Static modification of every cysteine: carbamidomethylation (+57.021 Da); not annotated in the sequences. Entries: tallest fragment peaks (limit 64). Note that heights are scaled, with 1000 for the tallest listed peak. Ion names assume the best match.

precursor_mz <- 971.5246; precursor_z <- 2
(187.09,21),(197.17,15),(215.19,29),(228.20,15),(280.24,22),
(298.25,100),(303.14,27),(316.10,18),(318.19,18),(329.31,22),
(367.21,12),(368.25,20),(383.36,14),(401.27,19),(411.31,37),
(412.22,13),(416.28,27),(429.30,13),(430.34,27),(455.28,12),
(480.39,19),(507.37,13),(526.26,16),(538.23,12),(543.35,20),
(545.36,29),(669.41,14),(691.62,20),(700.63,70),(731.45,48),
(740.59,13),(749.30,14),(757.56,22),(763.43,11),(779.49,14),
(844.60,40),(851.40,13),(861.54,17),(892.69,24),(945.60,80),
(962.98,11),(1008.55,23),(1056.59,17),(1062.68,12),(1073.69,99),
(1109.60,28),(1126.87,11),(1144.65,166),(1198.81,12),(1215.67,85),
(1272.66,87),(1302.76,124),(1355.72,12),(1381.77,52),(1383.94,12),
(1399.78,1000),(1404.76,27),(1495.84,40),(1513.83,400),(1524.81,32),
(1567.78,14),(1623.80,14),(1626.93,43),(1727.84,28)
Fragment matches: 303.14 (y3 +GAR); 416.28 (y4 +I); 545.36 (y5 +E); 731.45 (y6 +W); 844.60 (y7 +L); 945.60 (y8 +T); 1073.69 (y9 +Q); 1144.65 (y10 +A); 1215.67 (y11 +A); 1302.76 (y12 +S); 1399.78 (y13 +P); 700.63 (y13^2+); 1513.83 (y14 +N); 757.56 (y14^2+); 1626.93 (y15 +I); 1727.84 (y16 +T); 215.19 (b2 +IT); 429.30 (b4 +TI); 543.35 (b5 +N); 1381.77 (y13-H2O); 1495.84 (y14-H2O); 197.17 (b2-H2O); 298.25 (b3-H2O); 411.31 (b4-H2O); 187.09 (a2); 412.22 (b4-H2O M+1)
Proposed sequence: ITTINPSAAQTLWEIGAR
Probability: 0.99
Competing matches: none
Chemical formula: C86H140N24O27
Monoisotopic mass: 1941.0320 Da
Mass error: +1.4 ppm
Stretches of unproven order: I1-T2, G16-R18

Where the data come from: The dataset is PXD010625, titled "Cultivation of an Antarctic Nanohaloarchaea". Experimental condition: run type: fraction series; organism: Candidatus Nanohaloarchaeum antarcticus with Halorubrum lacusprofundi (enrichment co-culture); material: cells (whole cell protein extract); extract: SDS-PAGE gel slice, in-gel trypsin digest; fraction: gel slice 52-95 kDa. Cleaved with trypsin. Instrument: Orbitrap Fusion Lumos. Fragment masses are of low resolution, good to about 0.5 m/z.